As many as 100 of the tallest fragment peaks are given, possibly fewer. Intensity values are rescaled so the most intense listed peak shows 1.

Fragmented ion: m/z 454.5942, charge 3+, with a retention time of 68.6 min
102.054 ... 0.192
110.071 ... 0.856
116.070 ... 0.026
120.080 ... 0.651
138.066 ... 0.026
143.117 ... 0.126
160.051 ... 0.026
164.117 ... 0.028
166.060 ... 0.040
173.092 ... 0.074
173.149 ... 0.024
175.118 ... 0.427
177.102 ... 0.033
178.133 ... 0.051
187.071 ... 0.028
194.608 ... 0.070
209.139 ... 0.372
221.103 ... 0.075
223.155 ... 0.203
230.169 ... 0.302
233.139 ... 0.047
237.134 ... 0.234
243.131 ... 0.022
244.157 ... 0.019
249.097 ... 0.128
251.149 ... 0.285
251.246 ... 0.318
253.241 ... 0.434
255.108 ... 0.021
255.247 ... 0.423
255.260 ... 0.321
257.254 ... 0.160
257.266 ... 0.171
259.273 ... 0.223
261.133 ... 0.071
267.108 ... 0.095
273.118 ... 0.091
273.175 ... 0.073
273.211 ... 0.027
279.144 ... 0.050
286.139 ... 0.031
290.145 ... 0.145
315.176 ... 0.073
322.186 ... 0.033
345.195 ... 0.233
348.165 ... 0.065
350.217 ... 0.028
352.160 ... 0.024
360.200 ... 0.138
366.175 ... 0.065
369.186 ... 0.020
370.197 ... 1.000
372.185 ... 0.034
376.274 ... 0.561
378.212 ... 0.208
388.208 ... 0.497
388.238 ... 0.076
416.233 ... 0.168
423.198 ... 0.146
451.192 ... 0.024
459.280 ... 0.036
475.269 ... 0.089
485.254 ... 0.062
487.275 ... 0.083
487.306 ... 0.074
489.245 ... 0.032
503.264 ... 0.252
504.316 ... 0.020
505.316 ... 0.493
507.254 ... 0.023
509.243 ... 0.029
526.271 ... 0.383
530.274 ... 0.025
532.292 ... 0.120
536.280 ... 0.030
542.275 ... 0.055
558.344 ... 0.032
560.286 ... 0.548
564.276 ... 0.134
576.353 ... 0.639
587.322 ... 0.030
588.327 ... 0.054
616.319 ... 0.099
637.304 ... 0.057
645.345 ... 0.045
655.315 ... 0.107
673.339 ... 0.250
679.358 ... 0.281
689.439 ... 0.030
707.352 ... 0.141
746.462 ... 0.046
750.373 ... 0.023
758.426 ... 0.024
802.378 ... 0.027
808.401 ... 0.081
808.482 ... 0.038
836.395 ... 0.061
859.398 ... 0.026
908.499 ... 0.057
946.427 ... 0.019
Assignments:
mz,ion
376.274,y1
505.316,y2
576.353,y3
689.439,y4
746.462,y5
251.149,b2
388.208,b3
194.608,b3++
487.275,b4
616.319,b5
673.339,b6
487.306,y2-H2O
244.157,y2-H2O++
558.344,y3-H2O
233.139,b2-H2O
370.197,b3-H2O
223.155,a2
459.280,a4
588.327,a5
645.345,a6
286.139,internal-VEG
348.165,internal-HVE-H2O
350.217,internal-IHV
366.175,internal-HVE
423.198,internal-HVEG
102.054,imm. E
110.071,imm. H
230.169,cleaved tag
Top candidate: HIHVEGIAEK[+229.1629] [0.99]
Mods: a TMT 6/10/11-plex tag on K10; Calculated mass: 1360.7666 Da; Precursor mass error: -4.3 ppm; Explained intensity: 41%; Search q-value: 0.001; Neutral mass: 1360.761 Da

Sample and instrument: The origin of the sample is Mytilus galloprovincialis. Sample details: material: oocytes; multiplexed conditions: seawater control, DMSO 1.5 M, ethylene glycol 1.5 M, each cryoprotectant with flash freezing or monitored slow freezing; fraction: 1. Proteins were proteolysed with trypsin. These spectra were measured on LTQ Orbitrap Elite.